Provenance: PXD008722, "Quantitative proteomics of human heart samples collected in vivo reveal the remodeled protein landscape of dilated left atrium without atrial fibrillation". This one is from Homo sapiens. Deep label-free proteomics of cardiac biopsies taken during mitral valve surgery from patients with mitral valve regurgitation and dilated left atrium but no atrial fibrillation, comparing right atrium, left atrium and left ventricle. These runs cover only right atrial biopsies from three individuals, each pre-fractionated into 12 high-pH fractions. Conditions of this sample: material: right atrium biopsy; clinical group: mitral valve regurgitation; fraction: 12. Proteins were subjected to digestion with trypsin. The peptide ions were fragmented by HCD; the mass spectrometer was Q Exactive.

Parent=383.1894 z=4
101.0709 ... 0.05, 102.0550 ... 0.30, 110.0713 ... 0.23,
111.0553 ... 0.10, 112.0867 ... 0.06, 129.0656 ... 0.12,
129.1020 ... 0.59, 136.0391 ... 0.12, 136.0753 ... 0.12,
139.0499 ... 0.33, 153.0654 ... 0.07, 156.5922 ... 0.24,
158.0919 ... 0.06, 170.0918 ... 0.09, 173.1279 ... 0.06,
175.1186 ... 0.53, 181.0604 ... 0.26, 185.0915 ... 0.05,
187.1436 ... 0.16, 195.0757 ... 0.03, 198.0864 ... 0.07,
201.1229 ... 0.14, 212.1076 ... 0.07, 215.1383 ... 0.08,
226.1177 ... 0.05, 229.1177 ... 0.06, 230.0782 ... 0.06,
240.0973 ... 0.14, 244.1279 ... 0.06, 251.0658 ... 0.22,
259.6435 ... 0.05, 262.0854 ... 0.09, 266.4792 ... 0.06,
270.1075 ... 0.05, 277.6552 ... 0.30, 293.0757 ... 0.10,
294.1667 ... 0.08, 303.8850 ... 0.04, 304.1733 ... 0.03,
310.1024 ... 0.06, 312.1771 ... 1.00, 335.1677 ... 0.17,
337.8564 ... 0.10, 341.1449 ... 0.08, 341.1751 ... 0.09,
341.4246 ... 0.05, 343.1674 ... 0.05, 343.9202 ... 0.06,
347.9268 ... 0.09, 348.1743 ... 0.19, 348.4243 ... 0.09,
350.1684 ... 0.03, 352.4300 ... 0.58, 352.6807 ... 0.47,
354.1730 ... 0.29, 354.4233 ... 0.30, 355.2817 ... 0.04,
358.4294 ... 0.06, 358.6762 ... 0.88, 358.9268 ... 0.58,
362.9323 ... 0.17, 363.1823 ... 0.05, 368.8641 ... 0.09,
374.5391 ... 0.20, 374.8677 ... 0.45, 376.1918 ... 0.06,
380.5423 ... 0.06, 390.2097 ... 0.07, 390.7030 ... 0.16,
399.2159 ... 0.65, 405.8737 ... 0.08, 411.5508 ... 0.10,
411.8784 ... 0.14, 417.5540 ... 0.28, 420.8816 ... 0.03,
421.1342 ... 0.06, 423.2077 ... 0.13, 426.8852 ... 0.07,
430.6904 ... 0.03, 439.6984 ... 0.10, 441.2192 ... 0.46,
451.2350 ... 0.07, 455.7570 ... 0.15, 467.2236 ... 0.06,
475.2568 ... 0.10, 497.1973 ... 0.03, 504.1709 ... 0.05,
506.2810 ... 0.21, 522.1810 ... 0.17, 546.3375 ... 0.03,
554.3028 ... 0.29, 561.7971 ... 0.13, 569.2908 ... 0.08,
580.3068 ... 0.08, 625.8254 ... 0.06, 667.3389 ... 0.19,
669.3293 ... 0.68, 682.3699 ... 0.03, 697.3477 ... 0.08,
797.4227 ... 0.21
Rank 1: NM(ox)EQTIKDLQ(deam)HR [firm, 99%]
Modified residues: oxidation on M2 and deamidation on Q10; Chemical formula: C62H104N20O23S; Intensity explained: 40%; Bonds covered: 10 of 11; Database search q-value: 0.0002; Residues whose order the peaks leave open: N1-M2
Annotated peaks:
101.07: imm(Q)
102.06: imm(E)
110.07: imm(H)
112.09: imm(R-NH3)
156.59: y2++
158.09: y1-NH3
175.12: y1
198.09: b2-CH4SO
262.09: b2
266.48: y6+++
277.66: y4++
294.17: y2-H2O
304.17: y7+++
312.18: y2
335.17: y5++
337.86: y8+++
380.54: y9+++
390.21: y6-H2O++
390.70: y6-NH3++
399.22: y6++
423.21: y3-H2O
441.22: y3
455.76: y7++
506.28: y8++
554.30: y4
561.80: y9-NH3++
625.83: y10-H2O++
669.33: y5
797.42: y6